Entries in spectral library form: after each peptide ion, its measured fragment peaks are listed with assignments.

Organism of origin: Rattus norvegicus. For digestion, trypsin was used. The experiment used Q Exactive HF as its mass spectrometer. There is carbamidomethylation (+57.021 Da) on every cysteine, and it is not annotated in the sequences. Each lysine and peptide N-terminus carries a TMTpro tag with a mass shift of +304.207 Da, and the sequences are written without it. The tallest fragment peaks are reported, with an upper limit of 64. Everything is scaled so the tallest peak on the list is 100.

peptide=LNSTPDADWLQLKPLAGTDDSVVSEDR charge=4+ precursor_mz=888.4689
159.092	80	immonium W
175.119	11	y1
183.149	8	int. PL-CO
211.144	4	int. PL
213.087	8	int. PD
230.170	3	?
242.150	6	int. LQ
272.176	3	?
274.118	3	int. DW-CO
284.124	6	int. PDA
290.146	5	y2
302.113	4	int. DW
305.214	25	whole tag
388.288	34	?
399.151	33	int. PDAD
418.298	10	b1
461.304	17	?
506.220	6	y4
529.364	3	?
532.342	9	b2
546.394	16	int. LK
557.236	6	?
574.388	9	?
585.230	7	int. PDADW
601.363	6	b3-H2O
605.289	8	y5
619.374	12	b3
657.425	9	?
674.452	34	int. QLK
676.394	3	?
692.426	6	a4
702.409	14	b4-H2O
719.420	4	?
720.421	81	b4
787.536	14	int. LQLK
791.389	23	y7
906.416	14	y8
932.501	12	b6
973.615	3	?
1021.443	6	y9
1082.542	4	?
1100.552	4	b8-H2O
1118.565	100	b8
1122.491	4	y10
1179.512	22	y11
1250.550	17	y12
1276.650	7	a9
1286.629	4	b9-H2O
1304.645	32	b9
1363.634	5	y13
1417.731	12	b10
1442.675	9	y14-H2O
1460.687	96	y14
1658.872	5	b12
1776.153	19	?
1874.976	4	y15-H2O
1892.989	40	y15
2006.071	30	y16
2063.179	4	a13
2091.174	18	b13
2116.106	16	y17-H2O
2134.132	19	y17
2247.215	11	y18
2331.304	4	?
Reliability: 99%

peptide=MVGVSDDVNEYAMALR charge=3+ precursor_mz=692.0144
110.071	19	?
120.081	24	?
136.076	17	immonium Y
158.092	5	y1-NH3
169.133	5	?
175.119	24	y1
187.108	7	int. VS
203.066	13	int. SD
216.098	4	int. NE-CO
226.082	5	int. NE-H2O
230.170	7	?
233.180	4	?
244.093	9	int. NE
271.177	6	y2-NH3
274.120	4	int. AMA
288.203	6	y2
305.214	14	whole tag
318.093	26	int. SDD
323.225	10	?
342.214	4	y3-NH3
348.257	6	?
359.240	12	y3
407.156	5	int. NEY
408.259	7	a1
436.255	37	b1
440.283	5	?
451.320	24	?
490.280	20	y4
507.330	5	a2
535.323	33	b2
561.317	41	y5
564.404	6	?
592.344	100	b3
647.369	4	?
656.369	8	?
663.419	19	?
724.381	62	y6
769.454	9	?
778.445	19	b5
805.512	8	?
835.411	7	y7-H2O
853.423	14	y7
854.426	20	?
893.471	12	b6
950.443	6	y8-NH3
951.442	11	?
967.467	28	y8
968.469	52	?
979.437	8	?
1008.499	74	b7
1011.580	17	?
1049.510	4	y9-NH3
1066.535	11	y9
1107.568	9	b8
1110.648	6	?
1181.562	7	y10
1181.682	4	?
1296.589	5	y11
1350.652	8	b10
1384.622	6	?
2382.222	5	?
2390.246	6	?
2542.358	4	?
2546.371	7	?
Reliability: 99%

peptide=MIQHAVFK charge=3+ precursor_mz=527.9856
110.061	1	?
110.071	100	immonium H
120.081	5	immonium F
136.076	3	?
143.118	2	?
159.092	1	?
169.133	2	?
175.119	3	?
181.108	2	int. HA-CO
209.103	5	int. HA
221.103	2	?
230.170	5	?
232.177	2	?
233.180	3	?
249.098	1	?
288.203	1	?
290.161	2	?
305.214	10	whole tag
308.172	1	int. HAV
323.225	6	?
348.257	2	?
385.221	3	?
388.288	4	?
392.247	1	?
407.231	1	?
408.260	3	a1
418.298	2	?
436.254	26	b1
440.283	5	?
442.272	3	?
451.320	23	y1
459.246	2	?
461.303	1	?
521.346	3	a2
524.323	2	?
548.333	1	?
549.339	30	b2
566.366	6	?
594.357	2	?
595.360	6	?
598.388	33	y2
634.373	1	?
649.403	7	a3
659.300	2	?
660.303	2	?
661.305	4	?
670.384	3	?
677.397	88	b3
697.457	24	y3
768.494	15	y4
770.468	3	?
786.462	7	a4
797.428	3	b4-NH3
814.456	31	b4
839.477	1	?
857.498	3	a5
885.492	15	b5
905.553	5	y5
984.562	4	b6
1261.671	2	?
1269.697	2	?
1351.781	4	?
1420.806	4	?
1424.818	3	?
Reliability: 99%

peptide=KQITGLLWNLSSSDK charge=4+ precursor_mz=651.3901
110.071	4	?
120.081	6	?
147.076	2	int. SS-CO
159.092	26	immonium W
175.071	2	int. SS
175.119	3	?
187.086	2	?
200.139	2	int. NL-CO
217.133	2	?
228.134	2	int. NL
230.170	3	?
233.180	2	?
284.103	6	?
301.129	4	int. WN
305.214	4	whole tag
323.225	2	?
388.288	3	?
414.213	2	int. LWN
451.320	20	y1
552.368	2	?
566.347	14	y2
653.379	16	y3
704.389	2	?
722.400	2	y4-H2O
740.411	16	y4
791.421	4	?
809.431	2	y5-H2O
827.443	22	y5
865.575	5	b2
940.526	3	y6
950.664	2	a3
978.659	5	b3
1078.639	3	?
1079.707	7	b4
1088.673	2	?
1092.689	3	?
1118.717	4	b5-H2O
1136.728	37	b5
1141.693	2	?
1191.724	3	?
1202.761	5	?
1205.770	3	?
1221.817	18	a6
1249.812	86	b6
1319.781	9	?
1334.902	8	a7
1362.896	100	b7
1419.919	3	?
1431.920	2	?
1466.851	6	?
1480.816	3	?
1488.944	2	?
1501.880	2	?
1504.979	4	?
1505.893	3	?
1520.980	7	a8
1533.960	7	?
1548.975	16	b8
1635.024	3	a9
1663.017	31	b9
1776.103	6	b10
1789.855	3	?
1793.863	3	?
2603.649	3	?
Reliability: 99%